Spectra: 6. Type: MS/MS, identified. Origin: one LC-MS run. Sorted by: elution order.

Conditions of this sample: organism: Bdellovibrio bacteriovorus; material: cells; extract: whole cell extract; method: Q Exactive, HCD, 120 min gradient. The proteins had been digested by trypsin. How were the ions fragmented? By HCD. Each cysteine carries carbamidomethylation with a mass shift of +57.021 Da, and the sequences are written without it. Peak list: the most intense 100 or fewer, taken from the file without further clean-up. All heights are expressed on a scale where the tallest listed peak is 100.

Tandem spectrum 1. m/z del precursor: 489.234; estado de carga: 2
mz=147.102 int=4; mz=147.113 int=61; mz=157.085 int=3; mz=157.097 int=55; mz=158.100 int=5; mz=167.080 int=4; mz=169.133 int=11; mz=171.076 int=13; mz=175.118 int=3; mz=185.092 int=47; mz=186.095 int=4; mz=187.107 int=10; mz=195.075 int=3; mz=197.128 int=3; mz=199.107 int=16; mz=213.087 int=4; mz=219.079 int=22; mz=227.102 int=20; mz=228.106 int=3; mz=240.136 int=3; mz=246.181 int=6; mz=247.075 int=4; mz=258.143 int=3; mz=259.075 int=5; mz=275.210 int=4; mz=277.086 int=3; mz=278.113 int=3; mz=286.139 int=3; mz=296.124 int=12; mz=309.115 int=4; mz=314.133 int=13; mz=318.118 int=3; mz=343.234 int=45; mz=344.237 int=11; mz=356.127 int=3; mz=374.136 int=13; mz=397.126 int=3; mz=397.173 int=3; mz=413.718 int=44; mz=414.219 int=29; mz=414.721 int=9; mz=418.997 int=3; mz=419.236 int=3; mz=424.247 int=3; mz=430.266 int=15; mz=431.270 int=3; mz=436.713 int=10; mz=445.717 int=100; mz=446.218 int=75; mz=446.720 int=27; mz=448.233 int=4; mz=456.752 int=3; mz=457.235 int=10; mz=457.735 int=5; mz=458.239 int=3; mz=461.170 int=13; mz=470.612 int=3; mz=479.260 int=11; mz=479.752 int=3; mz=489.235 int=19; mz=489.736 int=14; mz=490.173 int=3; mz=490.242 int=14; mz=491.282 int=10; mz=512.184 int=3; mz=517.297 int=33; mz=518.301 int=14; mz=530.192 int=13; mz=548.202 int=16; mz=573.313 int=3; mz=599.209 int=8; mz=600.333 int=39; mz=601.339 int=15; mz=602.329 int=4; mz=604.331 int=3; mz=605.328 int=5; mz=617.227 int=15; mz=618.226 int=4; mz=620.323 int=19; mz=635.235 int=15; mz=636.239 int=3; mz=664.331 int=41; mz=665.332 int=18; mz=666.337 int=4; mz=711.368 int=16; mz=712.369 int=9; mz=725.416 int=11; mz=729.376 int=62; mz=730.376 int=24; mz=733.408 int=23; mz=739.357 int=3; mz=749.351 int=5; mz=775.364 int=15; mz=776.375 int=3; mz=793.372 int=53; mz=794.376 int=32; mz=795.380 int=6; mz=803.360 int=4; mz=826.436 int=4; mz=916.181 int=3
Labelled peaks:
- 147.113: y1+ +K
- 246.181: y2+ +V
- 343.234: y3+ +P
- 430.266: y4+ +S
- 517.297: y5+ +S
- 664.331: y6+ +M(+15.99)
- 793.372: y7+ +E
- 445.717: y8++ +P
- 185.092: b2+ +SP
- 314.133: b3+ +E
- 461.170: b4+ +M(+15.99)
- 548.202: b5+ +S
- 635.235: b6+ +S
- 600.333: y6-CH4SO+
- 729.376: y7-CH4SO+
- 775.364: y7-H2O+
- 413.718: y8-CH4SO++
- 436.713: y8-H2O++
- 167.080: b2-H2O+
- 296.124: b3-H2O+
- 397.173: b4-CH4SO+
- 530.192: b5-H2O+
- 617.227: b6-H2O+
- 157.097: a2+
- 286.139: a3+
- 457.235: p-CH4SO++
- 489.235: p++
- 169.133: int(PV-CO)
- 197.128: int(PV)
- 199.107: int(PE-CO)
- 227.102: int(PE)
- 259.075: int(EM(+15.99)-H2O)
- 277.086: int(EM(+15.99))
- 356.127: int(PEM(+15.99)-H2O)
- 374.136: int(PEM(+15.99))
- 158.100: a2+ isotope
- 186.095: b2+ isotope
- 228.106: int(PE) isotope
- 344.237: y3+ isotope
- 414.219: y8-CH4SO++ isotope
- 414.721: y8-CH4SO++ 2nd isotope
- 431.270: y4+ isotope
- 446.218: y8++ isotope
- 446.720: y8++ 2nd isotope
- 457.735: p-CH4SO++ isotope
- 458.239: p-CH4SO++ 2nd isotope
- 489.736: p++ isotope
- 490.242: p++ 2nd isotope
- 518.301: y5+ isotope
- 601.339: y6-CH4SO+ isotope
- 618.226: b6-H2O+ isotope
- 636.239: b6+ isotope
- 665.332: y6+ isotope
- 666.337: y6+ 2nd isotope
- 730.376: y7-CH4SO+ isotope
- 794.376: y7+ isotope
- 795.380: y7+ 2nd isotope
Proposed peptides:
#1 SPEM(+15.99)SSPVK (near certain, 99%)
Elemental formula: C40H68N10O16S | Calculated monoisotopic mass: 976.4535 Da | Protein match: PA14 domain-containing protein (Bd3184, Q6MIH4)

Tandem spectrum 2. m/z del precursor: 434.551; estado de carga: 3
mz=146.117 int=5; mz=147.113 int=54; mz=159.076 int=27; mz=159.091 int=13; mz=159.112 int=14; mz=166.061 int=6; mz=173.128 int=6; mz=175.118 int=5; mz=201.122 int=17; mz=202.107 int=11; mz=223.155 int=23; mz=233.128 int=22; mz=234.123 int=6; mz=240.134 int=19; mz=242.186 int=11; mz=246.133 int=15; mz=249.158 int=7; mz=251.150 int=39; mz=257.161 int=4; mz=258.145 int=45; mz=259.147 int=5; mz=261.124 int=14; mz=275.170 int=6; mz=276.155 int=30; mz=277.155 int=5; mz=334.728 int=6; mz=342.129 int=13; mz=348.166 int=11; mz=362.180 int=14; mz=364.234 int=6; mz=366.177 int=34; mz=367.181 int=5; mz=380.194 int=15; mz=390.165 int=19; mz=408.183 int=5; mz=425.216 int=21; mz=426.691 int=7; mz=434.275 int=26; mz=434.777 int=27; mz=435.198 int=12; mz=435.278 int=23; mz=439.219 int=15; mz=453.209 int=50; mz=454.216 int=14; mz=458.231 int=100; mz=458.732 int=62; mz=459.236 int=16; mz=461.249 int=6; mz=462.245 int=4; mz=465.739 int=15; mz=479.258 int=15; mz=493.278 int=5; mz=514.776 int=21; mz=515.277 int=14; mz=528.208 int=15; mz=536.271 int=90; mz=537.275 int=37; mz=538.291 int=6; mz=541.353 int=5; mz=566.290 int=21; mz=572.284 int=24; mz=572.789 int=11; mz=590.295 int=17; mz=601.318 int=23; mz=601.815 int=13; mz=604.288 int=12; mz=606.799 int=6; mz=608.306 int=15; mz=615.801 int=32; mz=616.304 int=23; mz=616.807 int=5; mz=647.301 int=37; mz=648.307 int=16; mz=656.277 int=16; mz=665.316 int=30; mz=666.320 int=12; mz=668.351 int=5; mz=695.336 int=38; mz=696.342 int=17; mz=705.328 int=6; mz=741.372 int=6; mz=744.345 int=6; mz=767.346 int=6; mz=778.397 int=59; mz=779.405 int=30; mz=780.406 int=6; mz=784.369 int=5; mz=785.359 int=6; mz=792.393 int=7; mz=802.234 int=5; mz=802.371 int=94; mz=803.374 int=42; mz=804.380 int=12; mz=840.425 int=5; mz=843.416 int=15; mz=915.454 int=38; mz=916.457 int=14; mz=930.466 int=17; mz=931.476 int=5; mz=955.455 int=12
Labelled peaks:
- 147.113: y1+ +K
- 276.155: y2+ +E
- 439.219: y3+ +Y
- 536.271: y4+ +P
- 665.316: y5+ +E
- 778.397: y6+ +I
- 915.454: y7+ +H
- 458.231: y7++
- 514.776: y8++ +I
- 572.284: y9++ +D
- 615.801: y10++ +S
- 159.076: b2+ +AS
- 258.145: y2-H2O+
- 647.301: y5-H2O+
- 606.799: y10-H2O++
- 362.180: int(HIE-H2O)
- 364.234: int(IHI)
- 366.177: int(DIH)
- 380.194: int(HIE)
- 390.165: int(EPY)
- 453.209: int(SDIH)
- 479.258: int(DIHI)
- 493.278: int(IHIE)
- 259.147: y2-H2O+ isotope
- 277.155: y2+ isotope
- 367.181: int(DIH) isotope
- 454.216: int(SDIH) isotope
- 458.732: y7++ isotope
- 459.236: y7++ 2nd isotope
- 515.277: y8++ isotope
- 537.275: y4+ isotope
- 572.789: y9++ isotope
- 616.304: y10++ isotope
- 616.807: y10++ 2nd isotope
- 648.307: y5-H2O+ isotope
- 666.320: y5+ isotope
- 779.405: y6+ isotope
- 780.406: y6+ 2nd isotope
- 916.457: y7+ isotope
Proposed peptides:
#1 ASDIHIEPYEK (near certain, 99%)
Elemental formula: C58H88N14O20 | Calculated monoisotopic mass: 1300.6299 Da

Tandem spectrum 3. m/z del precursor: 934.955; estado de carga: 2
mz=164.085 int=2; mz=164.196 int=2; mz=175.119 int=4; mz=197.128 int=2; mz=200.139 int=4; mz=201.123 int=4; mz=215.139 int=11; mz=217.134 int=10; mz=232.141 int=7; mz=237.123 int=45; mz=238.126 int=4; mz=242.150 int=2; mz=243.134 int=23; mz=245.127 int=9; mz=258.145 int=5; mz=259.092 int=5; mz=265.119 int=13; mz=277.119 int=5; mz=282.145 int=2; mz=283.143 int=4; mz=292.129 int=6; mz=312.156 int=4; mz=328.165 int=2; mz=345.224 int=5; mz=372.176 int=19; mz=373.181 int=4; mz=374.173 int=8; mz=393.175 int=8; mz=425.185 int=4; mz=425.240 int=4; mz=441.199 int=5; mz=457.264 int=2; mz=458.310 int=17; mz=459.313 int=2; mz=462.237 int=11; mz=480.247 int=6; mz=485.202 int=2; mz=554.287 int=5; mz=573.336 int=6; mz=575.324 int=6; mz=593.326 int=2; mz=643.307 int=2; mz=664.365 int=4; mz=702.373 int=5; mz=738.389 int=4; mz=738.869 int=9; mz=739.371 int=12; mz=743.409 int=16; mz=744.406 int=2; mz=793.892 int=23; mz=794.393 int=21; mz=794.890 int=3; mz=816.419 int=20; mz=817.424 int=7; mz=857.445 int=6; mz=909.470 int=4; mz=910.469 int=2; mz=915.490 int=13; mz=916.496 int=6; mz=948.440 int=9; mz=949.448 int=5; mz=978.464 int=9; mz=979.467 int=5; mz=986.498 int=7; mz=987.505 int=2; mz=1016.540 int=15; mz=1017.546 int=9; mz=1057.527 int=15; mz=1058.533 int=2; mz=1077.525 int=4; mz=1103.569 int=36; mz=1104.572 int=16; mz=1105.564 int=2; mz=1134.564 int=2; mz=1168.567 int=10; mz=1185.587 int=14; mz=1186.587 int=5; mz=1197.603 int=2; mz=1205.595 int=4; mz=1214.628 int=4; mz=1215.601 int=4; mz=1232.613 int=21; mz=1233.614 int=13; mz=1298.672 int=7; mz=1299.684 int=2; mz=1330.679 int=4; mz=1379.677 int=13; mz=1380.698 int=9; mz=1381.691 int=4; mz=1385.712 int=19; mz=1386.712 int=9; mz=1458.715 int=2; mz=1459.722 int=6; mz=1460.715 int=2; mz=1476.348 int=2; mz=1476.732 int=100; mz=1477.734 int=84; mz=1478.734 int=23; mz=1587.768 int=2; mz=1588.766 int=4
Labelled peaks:
- 175.119: y1+ +R
- 232.141: y2+ +G
- 345.224: y3+ +L
- 458.310: y4+ +L
- 573.336: y5+ +D
- 702.373: y6+ +E
- 816.419: y7+ +N
- 915.490: y8+ +V
- 1016.540: y9+ +T
- 1103.569: y10+ +S
- 1232.613: y11+ +E
- 1379.677: y12+ +F
- 1476.732: y13+ +P
- 738.869: y13++
- 265.119: b2+ +TY
- 393.175: b3+ +Q
- 1458.715: y13-H2O+
- 1587.768: y14-NH3+
- 793.892: y14-H2O++
- 237.123: a2+
- 201.123: int(TV)
- 217.134: int(PF-CO)
- 245.127: int(PF)
- 277.119: int(FE)
- 292.129: int(YQ)
- 374.173: int(PFE)
- 238.126: a2+ isotope
- 459.313: y4+ isotope
- 739.371: y13++ isotope
- 794.393: y14-H2O++ isotope
- 794.890: y14-H2O++ 2nd isotope
- 817.424: y7+ isotope
- 916.496: y8+ isotope
- 1017.546: y9+ isotope
- 1104.572: y10+ isotope
- 1233.614: y11+ isotope
- 1477.734: y13+ isotope
- 1478.734: y13+ 2nd isotope
Proposed peptides:
#1 TYQPFESTVNEDLLGR (near certain, 99%)
Elemental formula: C82H125N21O29 | Calculated monoisotopic mass: 1867.8952 Da | Protein match: VWFA domain-containing protein (B9G79_05380, A0A1Z3N6H0)

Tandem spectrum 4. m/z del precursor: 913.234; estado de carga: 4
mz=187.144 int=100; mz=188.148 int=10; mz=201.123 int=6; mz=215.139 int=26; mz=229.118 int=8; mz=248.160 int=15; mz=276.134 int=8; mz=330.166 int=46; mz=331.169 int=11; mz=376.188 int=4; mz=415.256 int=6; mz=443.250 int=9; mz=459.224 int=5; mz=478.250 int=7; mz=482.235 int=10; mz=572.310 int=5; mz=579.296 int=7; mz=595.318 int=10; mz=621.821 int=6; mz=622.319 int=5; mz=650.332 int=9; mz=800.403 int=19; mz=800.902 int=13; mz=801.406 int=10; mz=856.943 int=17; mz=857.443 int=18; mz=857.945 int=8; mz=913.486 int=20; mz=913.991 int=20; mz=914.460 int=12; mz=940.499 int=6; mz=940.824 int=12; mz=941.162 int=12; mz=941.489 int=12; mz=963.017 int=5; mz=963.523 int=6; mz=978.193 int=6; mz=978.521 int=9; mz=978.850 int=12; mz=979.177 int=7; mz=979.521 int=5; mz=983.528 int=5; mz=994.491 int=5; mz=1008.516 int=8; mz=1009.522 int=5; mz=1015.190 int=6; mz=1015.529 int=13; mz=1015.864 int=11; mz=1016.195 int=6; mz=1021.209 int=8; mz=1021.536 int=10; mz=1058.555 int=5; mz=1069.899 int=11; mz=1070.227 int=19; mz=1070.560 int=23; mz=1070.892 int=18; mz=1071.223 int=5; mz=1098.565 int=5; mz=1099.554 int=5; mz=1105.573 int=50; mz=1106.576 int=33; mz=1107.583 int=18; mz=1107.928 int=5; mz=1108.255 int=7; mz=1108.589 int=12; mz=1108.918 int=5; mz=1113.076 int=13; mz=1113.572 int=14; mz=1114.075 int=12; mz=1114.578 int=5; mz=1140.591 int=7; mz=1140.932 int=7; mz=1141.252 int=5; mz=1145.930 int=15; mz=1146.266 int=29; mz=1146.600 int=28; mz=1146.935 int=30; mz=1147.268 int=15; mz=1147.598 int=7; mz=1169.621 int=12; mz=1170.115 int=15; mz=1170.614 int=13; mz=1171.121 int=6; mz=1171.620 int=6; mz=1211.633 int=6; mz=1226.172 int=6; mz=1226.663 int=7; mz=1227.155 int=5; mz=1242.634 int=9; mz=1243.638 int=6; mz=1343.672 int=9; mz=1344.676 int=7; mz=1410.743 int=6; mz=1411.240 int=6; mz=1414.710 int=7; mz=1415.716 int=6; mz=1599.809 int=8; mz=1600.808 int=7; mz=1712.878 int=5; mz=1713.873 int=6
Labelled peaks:
- 248.160: y2+ +TK
- 478.250: y4+ +TE
- 579.296: y5+ +T
- 650.332: y6+ +A
- 1008.516: y10+
- 1105.573: y11+ +P
- 1242.634: y12+ +H
- 621.821: y12++
- 1343.672: y13+ +T
- 1414.710: y14+ +A
- 1599.809: y16+ +GQ
- 800.403: y16++
- 1712.878: y17+ +L
- 856.943: y17++
- 963.017: y19++ +VI
- 1113.076: y22++ +GDQ
- 1169.621: y23++ +L
- 1226.172: y24++ +I
- 940.499: y28+++
- 978.193: y29+++ +L
- 1069.899: y31+++ +FQ
- 1145.930: y33+++ +DL
- 215.139: b2+ +TI
- 330.166: b3+ +D
- 443.250: b4+ +L
- 572.310: b5-H2O+
- 187.144: a2+
- 415.256: a4+
- 201.123: int(ID-CO)
- 229.118: int(ID)
- 276.134: int(FQ)
- 376.188: int(DLF)
- 188.148: a2+ isotope
- 331.169: b3+ isotope
- 622.319: y12++ isotope
- 800.902: y16++ isotope
- 801.406: y16++ 2nd isotope
- 857.443: y17++ isotope
- 857.945: y17++ 2nd isotope
- 963.523: y19++ isotope
- 978.521: y29+++ isotope
- 978.850: y29+++ 2nd isotope
- 979.177: y29+++ 3rd isotope
- 1009.522: y10+ isotope
- 1070.227: y31+++ isotope
- 1070.560: y31+++ 2nd isotope
- 1070.892: y31+++ 3rd isotope
- 1106.576: y11+ isotope
- 1107.583: y11+ 2nd isotope
- 1108.589: y11+ 3rd isotope
- 1113.572: y22++ isotope
- 1114.075: y22++ 2nd isotope
- 1114.578: y22++ 3rd isotope
- 1146.266: y33+++ isotope
- 1146.600: y33+++ 2nd isotope
- 1146.935: y33+++ 3rd isotope
- 1170.115: y23++ isotope
- 1170.614: y23++ 2nd isotope
- 1171.121: y23++ 3rd isotope
- 1226.663: y24++ isotope
- 1227.155: y24++ 2nd isotope
- 1243.638: y12+ isotope
- 1344.676: y13+ isotope
- 1415.716: y14+ isotope
- 1600.808: y16+ isotope
- 1713.873: y17+ isotope
Proposed peptides:
#1 TIDLFQLGSSHILGDQVILGQATHPTSAVATTETK (near certain, 99%)
Elemental formula: C160H261N43O54 | Calculated monoisotopic mass: 3648.8999 Da | Protein match: Cyclic nucleotide-binding domain-containing protein (B9G79_04845, A0A1Z3N652)

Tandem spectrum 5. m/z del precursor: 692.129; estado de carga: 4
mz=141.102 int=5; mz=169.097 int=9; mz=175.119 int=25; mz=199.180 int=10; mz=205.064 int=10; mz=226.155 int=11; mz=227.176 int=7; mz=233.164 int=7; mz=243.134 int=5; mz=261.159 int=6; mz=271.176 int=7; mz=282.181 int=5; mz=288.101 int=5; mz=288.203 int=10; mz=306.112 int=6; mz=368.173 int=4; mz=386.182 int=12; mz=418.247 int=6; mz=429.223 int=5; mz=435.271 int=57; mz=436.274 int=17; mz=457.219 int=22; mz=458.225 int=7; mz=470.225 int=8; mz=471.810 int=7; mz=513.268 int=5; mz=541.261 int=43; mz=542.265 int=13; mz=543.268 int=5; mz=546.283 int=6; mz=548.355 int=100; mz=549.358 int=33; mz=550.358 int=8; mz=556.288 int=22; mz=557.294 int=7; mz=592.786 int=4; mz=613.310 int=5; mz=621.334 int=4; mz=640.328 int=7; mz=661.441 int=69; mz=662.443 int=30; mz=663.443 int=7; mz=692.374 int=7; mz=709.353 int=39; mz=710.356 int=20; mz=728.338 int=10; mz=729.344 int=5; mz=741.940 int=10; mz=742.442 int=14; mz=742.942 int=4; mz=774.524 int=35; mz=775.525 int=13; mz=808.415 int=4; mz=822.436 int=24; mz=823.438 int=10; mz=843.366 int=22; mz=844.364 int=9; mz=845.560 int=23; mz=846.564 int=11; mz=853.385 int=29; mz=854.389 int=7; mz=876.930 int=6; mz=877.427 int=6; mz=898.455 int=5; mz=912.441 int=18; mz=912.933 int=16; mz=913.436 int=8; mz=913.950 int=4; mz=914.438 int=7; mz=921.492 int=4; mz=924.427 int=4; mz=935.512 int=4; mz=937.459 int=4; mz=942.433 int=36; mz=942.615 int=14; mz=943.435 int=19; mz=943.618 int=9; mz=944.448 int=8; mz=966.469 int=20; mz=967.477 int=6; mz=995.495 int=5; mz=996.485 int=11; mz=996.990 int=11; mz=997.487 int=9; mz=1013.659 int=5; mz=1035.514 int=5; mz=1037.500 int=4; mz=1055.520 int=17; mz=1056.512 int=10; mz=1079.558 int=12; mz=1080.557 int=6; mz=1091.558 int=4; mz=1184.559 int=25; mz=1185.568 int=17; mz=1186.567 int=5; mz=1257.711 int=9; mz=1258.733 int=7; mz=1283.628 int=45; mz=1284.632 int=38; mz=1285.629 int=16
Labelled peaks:
- 175.119: y1+ +R
- 288.203: y2+ +L
- 435.271: y3+ +F
- 548.355: y4+ +L
- 661.441: y5+ +L
- 774.524: y6+ +L
- 845.560: y7+ +A
- 942.615: y8+ +P
- 471.810: y8++
- 1013.659: y9+ +A
- 1257.711: y11+ +ED
- 741.940: y13++ +PK
- 386.182: b3+ +FTH
- 457.219: b4+ +A
- 556.288: b5+ +V
- 613.310: b6+ +G
- 728.338: b7+ +D
- 843.366: b8+ +D
- 942.433: b9+ +V
- 1055.520: b10+ +I
- 1184.559: b11+ +E
- 592.786: b11++
- 1283.628: b12+ +V
- 876.930: b16++
- 912.441: b17++ +A
- 996.485: b19++ +PA
- 271.176: y2-NH3+
- 418.247: y3-NH3+
- 368.173: b3-H2O+
- 924.427: b9-H2O+
- 1037.500: b10-H2O+
- 429.223: a4+
- 914.438: a9+
- 141.102: int(AP-CO)
- 169.097: int(AP)
- 199.180: int(LL-CO)
- 226.155: int(PK)
- 227.176: int(LL)
- 233.164: int(LF-CO)
- 243.134: int(IE)
- 261.159: int(LF)
- 282.181: int(PAL)
- 470.225: int(PKED)
- 541.261: int(PKEDA)
- 436.274: y3+ isotope
- 458.225: b4+ isotope
- 542.265: int(PKEDA) isotope
- 543.268: int(PKEDA) 2nd isotope
- 549.358: y4+ isotope
- 550.358: y4+ 2nd isotope
- 557.294: b5+ isotope
- 662.443: y5+ isotope
- 663.443: y5+ 2nd isotope
- 729.344: b7+ isotope
- 742.442: y13++ isotope
- 742.942: y13++ 2nd isotope
- 775.525: y6+ isotope
- 844.364: b8+ isotope
- 846.564: y7+ isotope
- 877.427: b16++ isotope
- 943.435: b9+ isotope
- 943.618: y8+ isotope
- 996.990: b19++ isotope
- 997.487: b19++ 2nd isotope
- 1185.568: b11+ isotope
- 1186.567: b11+ 2nd isotope
- 1284.632: b12+ isotope
- 1285.629: b12+ 2nd isotope
Proposed peptides:
#1 FTHAVGDDVIEVPKEDAPALLLFLR (near certain, 99%)
Elemental formula: C128H201N31O37 | Calculated monoisotopic mass: 2764.4800 Da | Protein match: NADH-quinone oxidoreductase subunit C/D (nuoC, Q6MIR5)

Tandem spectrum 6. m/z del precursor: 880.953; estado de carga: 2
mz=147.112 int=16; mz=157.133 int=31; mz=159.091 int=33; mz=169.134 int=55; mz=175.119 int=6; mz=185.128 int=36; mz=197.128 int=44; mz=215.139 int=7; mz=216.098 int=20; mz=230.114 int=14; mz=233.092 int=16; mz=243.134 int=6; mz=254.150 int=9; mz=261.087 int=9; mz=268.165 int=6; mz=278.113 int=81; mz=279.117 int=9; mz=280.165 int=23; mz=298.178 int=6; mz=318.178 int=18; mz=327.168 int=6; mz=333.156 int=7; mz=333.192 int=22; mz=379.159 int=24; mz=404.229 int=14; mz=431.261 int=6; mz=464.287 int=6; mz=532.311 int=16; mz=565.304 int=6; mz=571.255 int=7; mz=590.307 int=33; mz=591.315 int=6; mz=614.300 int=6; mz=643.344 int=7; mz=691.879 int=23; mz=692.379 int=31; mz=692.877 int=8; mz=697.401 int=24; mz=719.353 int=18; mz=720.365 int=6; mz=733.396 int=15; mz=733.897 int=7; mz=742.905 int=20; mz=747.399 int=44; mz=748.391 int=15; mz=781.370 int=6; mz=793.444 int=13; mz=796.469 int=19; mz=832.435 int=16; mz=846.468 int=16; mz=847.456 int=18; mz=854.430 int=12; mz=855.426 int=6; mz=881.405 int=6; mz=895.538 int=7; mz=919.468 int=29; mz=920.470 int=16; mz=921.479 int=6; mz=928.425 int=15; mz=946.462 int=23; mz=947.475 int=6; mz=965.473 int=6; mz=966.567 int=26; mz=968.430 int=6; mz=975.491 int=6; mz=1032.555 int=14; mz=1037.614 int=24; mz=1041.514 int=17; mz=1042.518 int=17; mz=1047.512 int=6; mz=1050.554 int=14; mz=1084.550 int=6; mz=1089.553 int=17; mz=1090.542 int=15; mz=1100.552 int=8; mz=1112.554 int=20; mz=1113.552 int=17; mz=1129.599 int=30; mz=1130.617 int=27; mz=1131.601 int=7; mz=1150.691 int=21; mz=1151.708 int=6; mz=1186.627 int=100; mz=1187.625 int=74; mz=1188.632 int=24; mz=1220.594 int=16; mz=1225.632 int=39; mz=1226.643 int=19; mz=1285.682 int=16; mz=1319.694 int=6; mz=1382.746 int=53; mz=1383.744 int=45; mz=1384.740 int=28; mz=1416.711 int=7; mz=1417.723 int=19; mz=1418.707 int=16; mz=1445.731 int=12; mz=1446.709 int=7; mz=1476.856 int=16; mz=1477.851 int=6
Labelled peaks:
- 147.112: y1+ +K
- 333.192: y2+ +W
- 404.229: y3+ +A
- 590.307: y4+ +W
- 719.353: y5+ +E
- 832.435: y6+ +L
- 919.468: y7+ +S
- 1032.555: y8+ +L
- 1129.599: y9+ +P
- 565.304: y9++
- 1186.627: y10+ +G
- 1285.682: y11+ +V
- 643.344: y11++
- 1382.746: y12+ +P
- 691.879: y12++
- 278.113: b2+ +YN
- 379.159: b3+ +T
- 733.396: y13-H2O++
- 261.087: b2-NH3+
- 614.300: b6-H2O+
- 254.150: int(PVG)
- 268.165: int(GPL)
- 280.165: int(TPV-H2O)
- 298.178: int(TPV)
- 464.287: int(PVGPL)
- 159.091: imm W
- 279.117: b2+ isotope
- 591.315: y4+ isotope
- 692.379: y12++ isotope
- 692.877: y12++ 2nd isotope
- 733.897: y13-H2O++ isotope
- 920.470: y7+ isotope
- 921.479: y7+ 2nd isotope
- 1187.625: y10+ isotope
- 1188.632: y10+ 2nd isotope
- 1383.744: y12+ isotope
- 1384.740: y12+ 2nd isotope
Proposed peptides:
#1 YNTPVGPLSLEWAWK (near certain, 99%)
Elemental formula: C85H121N19O22 | Calculated monoisotopic mass: 1759.8934 Da